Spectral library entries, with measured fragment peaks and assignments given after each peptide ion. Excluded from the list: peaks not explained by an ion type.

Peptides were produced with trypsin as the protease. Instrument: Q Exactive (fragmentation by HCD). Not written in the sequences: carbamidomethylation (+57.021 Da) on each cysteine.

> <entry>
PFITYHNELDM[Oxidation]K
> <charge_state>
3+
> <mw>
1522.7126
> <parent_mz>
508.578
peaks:
902.411	0.115 y7
838.402	0.117 y7-CH4SO
765.340	0.147 y6
713.837	0.129 y11 2+
701.349	0.168 y6-CH4SO
681.839	0.117 y11-CH4SO 2+
640.307	0.147 y10 2+
608.303	0.119 y10-CH4SO 2+
451.706	0.133 y7 2+
419.707	0.121 y7-CH4SO 2+
294.149	0.490 y2
261.160	0.151 int FI
245.129	0.486 b2
233.165	0.348 int FI-CO
230.150	0.317 y2-CH4SO
217.134	1.000 a2
147.113	0.497 y1
136.076	0.769 Y immonium
130.087	0.308 y1-NH3
129.103	0.737 y1-H2O
120.081	0.687 F immonium
110.072	0.845 H immonium
102.056	0.122 E immonium
Estimated confidence: high, 99%

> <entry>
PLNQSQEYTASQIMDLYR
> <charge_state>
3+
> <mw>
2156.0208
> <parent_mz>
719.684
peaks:
1197.597	0.142 y10
1096.550	0.243 y9
1043.484	0.184 b9-H2O
1025.510	0.491 y8
960.444	0.176 b8
938.479	0.250 y7
921.455	0.134 y7-NH3
810.419	0.735 y6
797.379	0.507 b7
780.358	0.149 b7-NH3
697.335	1.000 y5
668.340	0.172 b6
566.295	0.357 y4
540.280	0.095 b5
453.247	0.164 b4
451.267	0.310 y3
338.183	0.145 y2
325.188	0.122 b3
216.099	0.228 int QS
211.144	0.124 b2
183.150	0.187 a2
175.119	0.299 y1
136.076	0.758 Y immonium
102.056	0.111 E immonium
101.072	0.159 Q immonium
Estimated confidence: high, 99%